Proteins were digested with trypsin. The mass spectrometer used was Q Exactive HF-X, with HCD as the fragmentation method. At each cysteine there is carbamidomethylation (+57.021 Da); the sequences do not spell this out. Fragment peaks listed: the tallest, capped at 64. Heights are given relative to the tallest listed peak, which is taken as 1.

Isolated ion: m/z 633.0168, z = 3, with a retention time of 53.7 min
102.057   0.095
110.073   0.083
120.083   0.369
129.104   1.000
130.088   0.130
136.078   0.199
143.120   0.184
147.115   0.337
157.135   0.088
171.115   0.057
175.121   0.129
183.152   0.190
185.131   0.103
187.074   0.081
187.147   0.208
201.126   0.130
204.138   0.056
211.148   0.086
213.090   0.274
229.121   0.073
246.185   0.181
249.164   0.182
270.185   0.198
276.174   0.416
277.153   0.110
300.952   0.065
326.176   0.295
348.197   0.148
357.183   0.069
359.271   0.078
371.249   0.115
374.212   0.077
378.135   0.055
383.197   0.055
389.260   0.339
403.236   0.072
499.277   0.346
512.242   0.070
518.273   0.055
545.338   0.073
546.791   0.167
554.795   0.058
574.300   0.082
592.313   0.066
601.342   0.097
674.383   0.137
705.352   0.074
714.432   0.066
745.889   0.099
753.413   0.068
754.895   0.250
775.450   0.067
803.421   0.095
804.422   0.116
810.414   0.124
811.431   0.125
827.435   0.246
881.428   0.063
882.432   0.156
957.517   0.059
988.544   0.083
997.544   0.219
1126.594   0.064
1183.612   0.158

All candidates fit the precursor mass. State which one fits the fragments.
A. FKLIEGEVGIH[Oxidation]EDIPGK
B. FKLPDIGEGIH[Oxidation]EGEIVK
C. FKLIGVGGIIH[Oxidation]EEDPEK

Select B (FKLPDIGEGIH[Oxidation]EGEIVK).

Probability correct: 0.90
Labelled peaks: 147.115 (y1) | 246.185 (y2) | 359.271 (y3) | 545.338 (y5) | 674.383 (y6) | 827.435 (y7) | 997.544 (y9) | 499.277 (y9^2+) | 1126.594 (y10) | 1183.612 (y11) | 592.313 (y11^2+) | 754.895 (y14^2+) | 811.431 (y15^2+) | 276.174 (b2) | 389.260 (b3) | 601.342 (b5) | 714.432 (b6) | 957.517 (b9) | 129.104 (y1-18) | 130.088 (y1-17) | 810.414 (y7-17) | 554.795 (y10-18^2+) | 745.889 (y14-18^2+) | 371.249 (b3-18) | 143.120 (int IG-28) | 171.115 (int IG) | 183.152 (int LP-28) | 187.074 (int GE) | 201.126 (int DI-28) | 211.148 (int LP) | 213.090 (int PD) | 229.121 (int DI) | 326.176 (int LPD) | 357.183 (int IGEG) | 383.197 (int PDIG) | 512.242 (int PDIGE) | 102.057 (imm E) | 110.073 (imm H) | 120.083 (imm F)